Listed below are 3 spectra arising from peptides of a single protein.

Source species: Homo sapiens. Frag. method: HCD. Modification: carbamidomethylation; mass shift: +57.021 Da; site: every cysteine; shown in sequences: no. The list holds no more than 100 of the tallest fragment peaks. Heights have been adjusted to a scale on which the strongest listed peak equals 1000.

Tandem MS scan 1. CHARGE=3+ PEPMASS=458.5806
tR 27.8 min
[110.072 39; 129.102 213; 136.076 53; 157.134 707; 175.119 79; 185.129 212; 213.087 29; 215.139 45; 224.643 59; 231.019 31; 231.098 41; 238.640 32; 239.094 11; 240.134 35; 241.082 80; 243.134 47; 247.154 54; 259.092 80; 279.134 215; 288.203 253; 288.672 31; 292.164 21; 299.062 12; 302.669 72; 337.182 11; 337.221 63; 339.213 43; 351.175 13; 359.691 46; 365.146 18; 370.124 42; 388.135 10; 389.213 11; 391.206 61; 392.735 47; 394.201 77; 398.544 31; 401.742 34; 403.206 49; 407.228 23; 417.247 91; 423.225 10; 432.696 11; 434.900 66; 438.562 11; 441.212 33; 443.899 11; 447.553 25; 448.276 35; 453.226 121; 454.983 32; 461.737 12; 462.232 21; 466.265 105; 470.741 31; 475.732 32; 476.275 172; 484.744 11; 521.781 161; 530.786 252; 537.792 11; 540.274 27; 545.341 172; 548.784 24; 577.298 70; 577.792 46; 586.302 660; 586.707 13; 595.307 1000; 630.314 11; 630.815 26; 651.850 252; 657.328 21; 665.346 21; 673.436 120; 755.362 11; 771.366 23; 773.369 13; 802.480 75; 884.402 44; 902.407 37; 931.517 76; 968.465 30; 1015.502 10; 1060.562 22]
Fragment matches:
m/z 595.307: y9(2+)
m/z 157.134: a2
m/z 586.302: y9-H2O(2+)
m/z 288.203: y2
m/z 651.850: y10(2+)
m/z 530.786: y8(2+)
m/z 185.129: b2
m/z 545.341: y4
m/z 521.781: y8-H2O(2+)
m/z 673.436: y5
m/z 466.265: y7(2+)
m/z 417.247: y3
m/z 259.092: internal EE
m/z 241.082: internal EE-H2O
m/z 175.119: y1
m/z 931.517: y7
m/z 802.480: y6
m/z 434.900: y10(3+)
m/z 337.221: y5(2+)
m/z 243.134: internal LE
m/z 392.735: y6-H2O(2+)
m/z 215.139: internal LE-CO
m/z 370.124: internal EEE-H2O
m/z 231.098: internal EE-CO
m/z 401.742: y6(2+)
m/z 1060.562: y8
m/z 388.135: internal EEE
Interpretation: ALEEEEKKELR
Confidence: 99%

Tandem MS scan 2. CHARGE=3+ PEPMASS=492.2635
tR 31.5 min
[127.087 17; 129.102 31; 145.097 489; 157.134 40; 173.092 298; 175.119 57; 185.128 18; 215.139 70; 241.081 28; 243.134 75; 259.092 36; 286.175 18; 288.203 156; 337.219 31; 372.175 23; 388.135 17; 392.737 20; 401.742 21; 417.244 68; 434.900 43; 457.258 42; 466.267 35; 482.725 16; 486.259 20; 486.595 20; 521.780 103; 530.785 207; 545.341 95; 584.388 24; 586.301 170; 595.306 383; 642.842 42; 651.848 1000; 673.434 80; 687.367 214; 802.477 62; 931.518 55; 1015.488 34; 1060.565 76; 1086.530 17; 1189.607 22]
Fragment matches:
m/z 651.848: y10(2+)
m/z 145.097: a2
m/z 595.306: y9(2+)
m/z 173.092: b2
m/z 687.367: y11(2+)
m/z 530.785: y8(2+)
m/z 586.301: y9-H2O(2+)
m/z 288.203: y2
m/z 521.780: y8-H2O(2+)
m/z 545.341: y4
m/z 673.434: y5
m/z 1060.565: y8
m/z 243.134: internal LE
m/z 215.139: internal LE-CO
m/z 417.244: y3
m/z 802.477: y6
m/z 175.119: y1
m/z 931.518: y7
m/z 434.900: y10(3+)
m/z 457.258: y7-H2O(2+)
m/z 642.842: y10-H2O(2+)
m/z 157.134: internal AL-CO
m/z 259.092: internal EE
m/z 466.267: y7(2+)
m/z 337.219: y5(2+)
m/z 241.081: internal EE-H2O
m/z 372.175: internal LEE
m/z 1189.607: y9
m/z 401.742: y6(2+)
m/z 486.595: precursor-H2O(3+) M+1
m/z 486.259: precursor-H2O(3+)
m/z 392.737: y6-H2O(2+)
m/z 286.175: b3
m/z 185.128: internal AL
m/z 388.135: internal EEE
Interpretation: TALEEEEKKELR
Confidence: 99%

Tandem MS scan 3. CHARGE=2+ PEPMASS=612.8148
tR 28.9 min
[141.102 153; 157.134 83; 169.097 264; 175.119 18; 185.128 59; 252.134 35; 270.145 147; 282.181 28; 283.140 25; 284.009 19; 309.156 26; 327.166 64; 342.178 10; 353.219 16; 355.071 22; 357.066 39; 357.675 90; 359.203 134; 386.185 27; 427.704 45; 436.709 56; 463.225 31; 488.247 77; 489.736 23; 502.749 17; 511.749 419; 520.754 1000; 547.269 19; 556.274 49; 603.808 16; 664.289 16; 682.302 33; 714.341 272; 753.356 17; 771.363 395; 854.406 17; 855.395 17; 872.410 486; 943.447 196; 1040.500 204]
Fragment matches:
m/z 520.754: y10(2+)
m/z 872.410: y8
m/z 511.749: y10-H2O(2+)
m/z 771.363: y7
m/z 714.341: y6
m/z 169.097: internal AP
m/z 1040.500: y10
m/z 943.447: y9
m/z 141.102: internal AP-CO
m/z 270.145: internal PAT
m/z 359.203: y3
m/z 357.675: y6(2+)
m/z 157.134: a2
m/z 488.247: y4
m/z 327.166: internal PATG
m/z 185.128: b2
m/z 436.709: y8(2+)
m/z 556.274: y11(2+)
m/z 427.704: y8-H2O(2+)
m/z 252.134: internal PAT-H2O
m/z 463.225: y9-H2O(2+)
m/z 282.181: b3
m/z 386.185: y7(2+)
m/z 547.269: y11-H2O(2+)
m/z 175.119: y1
m/z 753.356: y7-H2O
m/z 854.406: y8-H2O
m/z 603.808: precursor-H2O(2+)
m/z 353.219: b4
m/z 342.178: y3-NH3
Interpretation: LAPATGPEEPSR
Confidence: 99%

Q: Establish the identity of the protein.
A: Prickle planar cell polarity protein 3 (PRICKLE3, O43900).

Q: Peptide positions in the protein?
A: TALEEEEKKELR (147-158), ALEEEEKKELR (148-158), LAPATGPEEPSR (416-427).

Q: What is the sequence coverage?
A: Residues covered: 24; residues in the protein: 615; coverage: 4%.